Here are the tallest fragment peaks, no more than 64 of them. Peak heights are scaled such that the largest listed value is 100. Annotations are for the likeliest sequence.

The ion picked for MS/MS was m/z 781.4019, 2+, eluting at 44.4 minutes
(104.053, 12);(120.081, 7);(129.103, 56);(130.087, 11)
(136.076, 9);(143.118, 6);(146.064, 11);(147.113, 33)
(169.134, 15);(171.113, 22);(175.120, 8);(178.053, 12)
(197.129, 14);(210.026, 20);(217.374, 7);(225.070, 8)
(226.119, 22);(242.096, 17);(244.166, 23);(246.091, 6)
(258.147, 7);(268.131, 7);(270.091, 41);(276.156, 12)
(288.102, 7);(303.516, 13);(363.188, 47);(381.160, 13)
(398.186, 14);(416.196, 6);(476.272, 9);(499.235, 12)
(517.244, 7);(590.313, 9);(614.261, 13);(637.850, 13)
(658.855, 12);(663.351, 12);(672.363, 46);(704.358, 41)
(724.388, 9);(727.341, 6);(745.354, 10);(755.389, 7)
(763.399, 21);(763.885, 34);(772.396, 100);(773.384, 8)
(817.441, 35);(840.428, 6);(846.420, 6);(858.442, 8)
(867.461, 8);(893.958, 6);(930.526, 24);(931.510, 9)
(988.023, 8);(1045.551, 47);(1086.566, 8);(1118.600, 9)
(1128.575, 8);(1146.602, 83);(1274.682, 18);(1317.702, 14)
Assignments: 147.113: y(1) +K, 276.156: y(2) +E, 363.188: y(3) +S, 476.272: y(4) +I, 590.313: y(5) +N, 704.358: y(6) +N, 817.441: y(7) +I, 930.526: y(8) +L, 1045.551: y(9) +D, 1146.602: y(10) +T, 637.850: y(11)²⁺ +K, 288.102: b(2) +[Acetyl]-MN, 416.196: b(3) +K, 517.244: b(4) +T, 745.354: b(6) +DL, 858.442: b(7) +I, 129.103: y(1)-H2O, 130.087: y(1)-NH3, 258.147: y(2)-H2O, 270.091: b(2)-H2O, 398.186: b(3)-H2O, 499.235: b(4)-H2O, 614.261: b(5)-H2O, 727.341: b(6)-H2O, 840.428: b(7)-H2O, 146.064: a(1), 772.396: parent-H2O²⁺, 104.053: M immonium
First choice: [Acetyl]-MNKTDLINNISEK
Estimated probability: 98%
Molecular formula: C65H112N18O24S; Calculated mass: 1560.7818 Da; Mass error: +4.8 ppm; Cleavages seen: 11 of 12; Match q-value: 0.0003

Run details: The sample is from Cohnella sp. Culture supernatants in LDS buffer, short NuPAGE run, in-gel trypsin digestion; nanoLC C18 110 min gradient on Q Exactive HF-X, positive DDA HCD; MaxQuant LFQ. Experimental condition: strain: 56 VKM B-36720; genome: JAZDQE000000000; material: culture supernatant (secretome); extract: in-gel tryptic digest. Proteolysis was carried out with trypsin. These are HCD spectra.